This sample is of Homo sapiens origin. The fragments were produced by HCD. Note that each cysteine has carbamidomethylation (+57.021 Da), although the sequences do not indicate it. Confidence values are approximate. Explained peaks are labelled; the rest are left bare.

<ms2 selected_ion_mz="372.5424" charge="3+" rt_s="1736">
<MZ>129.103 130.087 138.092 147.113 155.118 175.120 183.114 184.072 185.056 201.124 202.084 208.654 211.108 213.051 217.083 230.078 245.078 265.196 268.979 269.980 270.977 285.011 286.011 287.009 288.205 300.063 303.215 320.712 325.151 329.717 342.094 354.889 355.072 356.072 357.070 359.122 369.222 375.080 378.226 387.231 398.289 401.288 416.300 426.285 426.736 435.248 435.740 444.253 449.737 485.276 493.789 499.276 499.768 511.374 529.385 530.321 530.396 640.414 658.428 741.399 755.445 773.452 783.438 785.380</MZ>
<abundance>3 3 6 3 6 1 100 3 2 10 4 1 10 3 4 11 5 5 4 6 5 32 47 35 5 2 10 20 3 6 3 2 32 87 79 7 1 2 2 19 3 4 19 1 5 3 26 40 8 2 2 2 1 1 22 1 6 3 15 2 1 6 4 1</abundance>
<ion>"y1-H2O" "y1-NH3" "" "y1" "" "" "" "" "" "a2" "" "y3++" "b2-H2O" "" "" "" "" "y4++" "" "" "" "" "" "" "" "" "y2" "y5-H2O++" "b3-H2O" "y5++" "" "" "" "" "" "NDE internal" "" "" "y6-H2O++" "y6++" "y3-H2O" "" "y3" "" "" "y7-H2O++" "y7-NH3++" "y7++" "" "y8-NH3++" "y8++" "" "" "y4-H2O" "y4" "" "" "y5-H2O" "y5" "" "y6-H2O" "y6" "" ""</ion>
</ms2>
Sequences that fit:
#1 EVNDELIRK (99%)
PTMs: none; Chemical formula: C47H82N14O17; Error: +6.4 ppm; Share of listed intensity explained: 32%; Protein: Epidermal growth factor receptor kinase substrate 8-like protein 2 (EPS8L2, Q9H6S3); Position in protein: 592-600; Taxon: Homo sapiens; Residues whose order the peaks leave open: none